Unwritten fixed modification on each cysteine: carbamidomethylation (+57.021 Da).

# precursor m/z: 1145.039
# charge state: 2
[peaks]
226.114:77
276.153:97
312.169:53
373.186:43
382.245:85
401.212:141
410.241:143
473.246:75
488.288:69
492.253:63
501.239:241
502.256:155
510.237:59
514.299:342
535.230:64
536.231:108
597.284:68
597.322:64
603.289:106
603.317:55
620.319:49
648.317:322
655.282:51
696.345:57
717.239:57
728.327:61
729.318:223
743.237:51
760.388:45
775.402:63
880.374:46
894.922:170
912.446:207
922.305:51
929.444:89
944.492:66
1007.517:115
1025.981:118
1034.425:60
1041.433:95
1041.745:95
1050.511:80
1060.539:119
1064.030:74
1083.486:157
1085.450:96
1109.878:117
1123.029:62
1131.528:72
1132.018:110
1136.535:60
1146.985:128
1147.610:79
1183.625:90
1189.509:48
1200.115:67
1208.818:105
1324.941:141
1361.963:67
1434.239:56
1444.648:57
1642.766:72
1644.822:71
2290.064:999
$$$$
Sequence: GAICVFPQNEDNPFWIPER (fairly confident, 90%)
Molecular formula: C104H149N27O30S | Species: Mus musculus | Residues the ladder does not order: G1-V5, P7-N12, P13-W15, P17-R19
Ion assignments: [(401.21, "y3"), (514.30, "y4"), (944.49, "y7"), (894.92, "y14++"), (648.32, "b6"), (620.32, "a6"), (1136.54, "p-NH3++")]

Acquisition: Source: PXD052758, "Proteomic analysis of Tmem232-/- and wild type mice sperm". The analysed material came from Mus musculus. Conditions of this sample: material: sperm from caudal epididymis; time: 8 weeks old; multiplexed genotypes: Tmem232 knockout and wild type. Enzyme: trypsin. Measured on timsTOF Pro. Charge deconvolution was applied to those fragments whose charge was readable.